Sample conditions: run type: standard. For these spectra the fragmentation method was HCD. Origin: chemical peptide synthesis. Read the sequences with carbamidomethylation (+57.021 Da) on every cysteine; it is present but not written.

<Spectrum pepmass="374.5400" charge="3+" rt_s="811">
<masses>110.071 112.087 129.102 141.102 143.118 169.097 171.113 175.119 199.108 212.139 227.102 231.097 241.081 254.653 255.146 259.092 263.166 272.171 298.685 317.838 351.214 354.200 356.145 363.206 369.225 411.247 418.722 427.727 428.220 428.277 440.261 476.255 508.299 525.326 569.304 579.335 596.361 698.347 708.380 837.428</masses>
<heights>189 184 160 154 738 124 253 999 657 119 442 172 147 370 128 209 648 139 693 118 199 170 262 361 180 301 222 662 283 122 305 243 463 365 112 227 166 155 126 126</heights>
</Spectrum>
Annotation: 175.119 is y1 | 143.118 is a2 | 298.685 is y5(2+) | 427.727 is y7(2+) | 199.108 is PE-CO internal | 263.166 is y4(2+) | 508.299 is y4-NH3 | 227.102 is PE internal | 254.653 is y4-NH3(2+) | 525.326 is y4 | 363.206 is y6(2+) | 411.247 is y3-NH3 | 356.145 is PEE internal | 171.113 is b2 | 476.255 is y8(2+) | 579.335 is y5-NH3 | 418.722 is y7-H2O(2+) | 259.092 is EE internal | 351.214 is PPR internal | 112.087 is imm(R-NH3) | 231.097 is EE-CO internal | 354.200 is y6-H2O(2+) | 596.361 is y5 | 141.102 is AP-CO internal | 241.081 is EE-H2O internal | 708.380 is y6-NH3 | 837.428 is y7-NH3 | 169.097 is AP internal | 428.277 is y3 | 317.838 is y8(3+)
Likeliest peptide: VAPEEAPPRR
Confidence: very strong
Competing matches: nothing close
Mods: none
Molecular formula: C48H80N16O15
Mass error: -0.7 ppm
Intensity explained: 85%
Backbone bonds with an ion: 7 of 9
Stretches of unproven order: V1-A2, P8-R9